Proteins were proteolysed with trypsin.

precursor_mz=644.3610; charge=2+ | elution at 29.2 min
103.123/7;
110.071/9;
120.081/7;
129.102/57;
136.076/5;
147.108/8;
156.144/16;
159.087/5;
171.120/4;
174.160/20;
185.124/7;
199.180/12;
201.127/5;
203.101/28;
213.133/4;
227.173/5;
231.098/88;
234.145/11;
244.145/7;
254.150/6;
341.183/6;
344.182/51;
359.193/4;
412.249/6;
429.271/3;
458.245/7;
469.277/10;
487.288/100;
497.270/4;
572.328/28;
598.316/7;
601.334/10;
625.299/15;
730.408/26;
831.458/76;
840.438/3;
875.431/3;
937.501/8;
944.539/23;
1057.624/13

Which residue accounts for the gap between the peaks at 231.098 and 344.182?
That is a gap of 113.084, so it matches leucine or isoleucine (L/I) (residue mass 113.084).

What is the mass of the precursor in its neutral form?
1286.707 Da, from (m/z − 1.00728) × 2.

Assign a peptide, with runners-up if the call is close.
TELITSGVPGVSK
Certainty: very strong, 99%

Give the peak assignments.
- 129.102: y(1)-H2O
- 199.180: internal-LI-CO
- 203.101: a(2)
- 227.173: internal-LI
- 231.098: b(2)
- 234.145: y(2)
- 254.150: internal-GVP
- 341.183: internal-SGVP
- 344.182: b(3)
- 359.193: internal-ITSG
- 469.277: y(5)-H2O
- 487.288: y(5)
- 730.408: y(8)
- 831.458: y(9)
- 937.501: b(10)-H2O
- 944.539: y(10)
- 1057.624: y(11)

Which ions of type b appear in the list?
b2 and b3.

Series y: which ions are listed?
y2, y5, y8, y9, y10 and y11.